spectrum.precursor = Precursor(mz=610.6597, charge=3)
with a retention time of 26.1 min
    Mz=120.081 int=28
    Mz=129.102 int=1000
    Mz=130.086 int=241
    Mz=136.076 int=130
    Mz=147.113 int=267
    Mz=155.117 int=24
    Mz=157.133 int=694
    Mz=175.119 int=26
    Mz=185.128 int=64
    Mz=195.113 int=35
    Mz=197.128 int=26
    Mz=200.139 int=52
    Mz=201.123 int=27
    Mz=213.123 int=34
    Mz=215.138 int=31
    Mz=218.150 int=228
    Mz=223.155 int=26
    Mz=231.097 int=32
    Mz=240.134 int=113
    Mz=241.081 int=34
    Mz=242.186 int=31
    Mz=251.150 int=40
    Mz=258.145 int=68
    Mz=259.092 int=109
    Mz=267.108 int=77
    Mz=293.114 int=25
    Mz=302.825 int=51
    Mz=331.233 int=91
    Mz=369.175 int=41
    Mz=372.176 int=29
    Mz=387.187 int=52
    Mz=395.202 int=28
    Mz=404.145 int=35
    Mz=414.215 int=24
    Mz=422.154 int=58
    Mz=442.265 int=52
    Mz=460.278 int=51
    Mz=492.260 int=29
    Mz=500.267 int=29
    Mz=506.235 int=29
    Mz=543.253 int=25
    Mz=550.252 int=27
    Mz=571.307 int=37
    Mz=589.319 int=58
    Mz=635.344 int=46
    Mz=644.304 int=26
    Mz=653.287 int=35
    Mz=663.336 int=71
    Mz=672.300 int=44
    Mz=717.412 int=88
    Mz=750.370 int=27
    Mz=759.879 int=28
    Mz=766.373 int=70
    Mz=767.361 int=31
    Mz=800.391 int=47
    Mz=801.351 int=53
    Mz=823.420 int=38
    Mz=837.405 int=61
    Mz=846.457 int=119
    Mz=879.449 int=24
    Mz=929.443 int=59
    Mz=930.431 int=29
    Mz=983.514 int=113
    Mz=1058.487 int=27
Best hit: AIKEEYLHEKEELAK (prob. 99%)
Mods: none
Elemental formula: C82H132N20O27
Error: +0.1 ppm
Backbone bonds with an ion: 11 of 14
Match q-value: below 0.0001
Measured neutral mass: 1828.957 Da
Order not fixed by the main ion series: A1-I2, K3-E4, Y6-L7
Peak labels:
| m/z | ion |
|---|---|
| 129.102 | y1-H2O |
| 130.086 | y1-NH3 |
| 136.076 | Imm-Y |
| 147.113 | y1 |
| 157.133 | a2 |
| 185.128 | b2 |
| 200.139 | y2-H2O |
| 201.123 | y2-NH3 |
| 213.123 | b4-NH3(2+) |
| 218.150 | y2 |
| 223.155 | internal-LH-CO |
| 231.097 | internal-EE-CO |
| 240.134 | internal-KE-H2O |
| 241.081 | internal-EE-H2O |
| 242.186 | internal-IK |
| 251.150 | internal-LH |
| 258.145 | internal-KE |
| 259.092 | internal-EE |
| 267.108 | internal-HE |
| 293.114 | internal-EY |
| 331.233 | y3 |
| 369.175 | internal-KEE-H2O |
| 372.176 | internal-EEL |
| 387.187 | internal-KEE |
| 395.202 | internal-HEK |
| 404.145 | internal-EEY-H2O |
| 414.215 | internal-YLH |
| 422.154 | internal-EEY |
| 442.265 | b4 |
| 460.278 | y4 |
| 492.260 | y8(2+) |
| 500.267 | internal-IKEE |
| 543.253 | internal-EYLH |
| 550.252 | internal-KEEY |
| 571.307 | b5 |
| 589.319 | y5 |
| 717.412 | y6 |
| 750.370 | b12(2+) |
| 823.420 | y13(2+) |
| 846.457 | y7 |
| 983.514 | y8 |

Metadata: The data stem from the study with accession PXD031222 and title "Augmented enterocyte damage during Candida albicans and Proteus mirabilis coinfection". The study's record names Candida albicans and Proteus mirabilis HI4320. Conditions of this sample: strain: HI4320; medium: KBM cell culture medium; treatment: none (unconditioned medium); time: 5 h. Proteolysis: trypsin. Tandem mass spectra were obtained on Q Exactive HF.